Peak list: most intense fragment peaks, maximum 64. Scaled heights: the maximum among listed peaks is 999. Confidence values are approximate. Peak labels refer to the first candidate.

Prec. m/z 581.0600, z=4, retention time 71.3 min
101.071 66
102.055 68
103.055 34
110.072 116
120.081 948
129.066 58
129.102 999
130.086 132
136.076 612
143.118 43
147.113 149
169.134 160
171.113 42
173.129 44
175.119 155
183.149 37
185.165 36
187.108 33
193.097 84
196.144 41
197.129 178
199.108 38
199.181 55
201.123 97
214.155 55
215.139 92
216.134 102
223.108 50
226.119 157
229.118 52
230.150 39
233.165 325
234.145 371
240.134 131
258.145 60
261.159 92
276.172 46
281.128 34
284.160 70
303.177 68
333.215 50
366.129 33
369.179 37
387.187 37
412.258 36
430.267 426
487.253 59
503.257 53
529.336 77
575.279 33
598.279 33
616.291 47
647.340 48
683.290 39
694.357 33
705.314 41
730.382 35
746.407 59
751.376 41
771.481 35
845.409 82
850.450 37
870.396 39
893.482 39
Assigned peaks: {"129.10": "y1-H2O", "120.08": "Imm-F", "136.08": "Imm-Y", "430.27": "y4", "234.15": "y2", "233.17": "a2", "197.13": "int VP", "169.13": "int VP-CO", "147.11": "y1", "130.09": "y1-NH3", "240.13": "int EK-H2O", "216.13": "y2-H2O", "201.12": "int EV-CO", "261.16": "b2", "529.34": "y5", "284.16": "int PVS", "102.06": "Imm-E", "258.15": "int EK", "746.41": "b6", "229.12": "int EV", "333.22": "y3", "647.34": "b5", "276.17": "int FK", "230.15": "int EK-CO", "893.48": "b7", "369.18": "int EKE-H2O", "387.19": "int EKE", "412.26": "y4-H2O", "771.48": "y7", "366.13": "int SDY", "187.11": "int VS"}
Candidate: FLEKEVFKSDYYNKVPVSK picked at isotope +1
Estimated confidence: 0.85
PTMs: none | Molecular formula: C110H166N24O31 | Monoisotopic mass: 2319.2151 Da | Share of listed intensity explained: 75% | Bond coverage: 10 of 18 | From protein: Protein polybromo-1 (PBRM1, Q86U86) | Location: 1012-1030 | Species: Homo sapiens | Order taken from the database: F1-L2, E3-E5, K8-Y12, N13-K14

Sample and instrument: Sample source (organism): Homo sapiens. Conditions of this sample: material: peripheral blood mononuclear cells; treatment: untreated control; extract: nuclear proteins; method: Q Exactive LC-MS/MS. Proteolysis: trypsin. Ions fragmented via HCD.